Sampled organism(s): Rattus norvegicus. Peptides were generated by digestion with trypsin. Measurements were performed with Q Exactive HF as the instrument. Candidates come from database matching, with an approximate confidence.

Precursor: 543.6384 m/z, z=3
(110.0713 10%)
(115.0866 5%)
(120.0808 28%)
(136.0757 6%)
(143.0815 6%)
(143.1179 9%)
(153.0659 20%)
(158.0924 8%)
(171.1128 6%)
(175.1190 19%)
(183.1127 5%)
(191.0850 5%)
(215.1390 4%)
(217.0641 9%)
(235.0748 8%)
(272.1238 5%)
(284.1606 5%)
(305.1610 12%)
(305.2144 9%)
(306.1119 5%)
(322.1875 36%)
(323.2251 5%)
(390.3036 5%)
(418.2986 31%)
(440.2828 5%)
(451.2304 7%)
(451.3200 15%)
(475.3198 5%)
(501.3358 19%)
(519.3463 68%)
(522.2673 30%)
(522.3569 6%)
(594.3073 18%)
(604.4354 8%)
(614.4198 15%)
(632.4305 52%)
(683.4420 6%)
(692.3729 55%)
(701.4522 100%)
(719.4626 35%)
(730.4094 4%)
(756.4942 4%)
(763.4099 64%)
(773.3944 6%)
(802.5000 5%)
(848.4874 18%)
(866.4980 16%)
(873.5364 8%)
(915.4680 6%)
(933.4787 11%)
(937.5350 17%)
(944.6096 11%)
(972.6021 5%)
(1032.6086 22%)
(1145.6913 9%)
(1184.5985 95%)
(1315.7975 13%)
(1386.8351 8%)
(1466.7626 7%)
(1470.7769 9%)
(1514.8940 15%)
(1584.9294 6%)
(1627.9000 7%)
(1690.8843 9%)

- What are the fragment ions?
  175.1190 [y1]; 322.1875 [y2]; 451.2304 [y3]; 522.2673 [y4]; 692.3729 [y6]; 763.4099 [y7]; 418.2986 [b1]; 519.3463 [b2]; 632.4305 [b3]; 719.4626 [b4]; 866.4980 [b5]; 937.5350 [b6]; 158.0924 [y1-NH3]; 305.1610 [y2-NH3]; 933.4787 [y9-CH4SO]; 501.3358 [b2-H2O]; 614.4198 [b3-H2O]; 701.4522 [b4-H2O]; 802.5000 [b5-CH4SO]; 848.4874 [b5-H2O]; 873.5364 [b6-CH4SO]; 972.6021 [b7-CH4SO]; 390.3036 [a1]; 604.4354 [a3]; 115.0866 [AA-CO internal]; 143.0815 [AA internal]; 143.1179 [AV-CO internal]; 171.1128 [AV internal]; 215.1390 [TL internal]; 217.0641 [SM(ox)-H2O internal]; 235.0748 [SM(ox) internal]; 272.1238 [AAE internal]; 306.1119 [SM(ox)A internal]; 120.0808 [imm F]; 305.2144 [whole tag]

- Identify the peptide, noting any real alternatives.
  (tmtpro)-LTLSM(ox)AVAAEFR
Est. probability: 0.99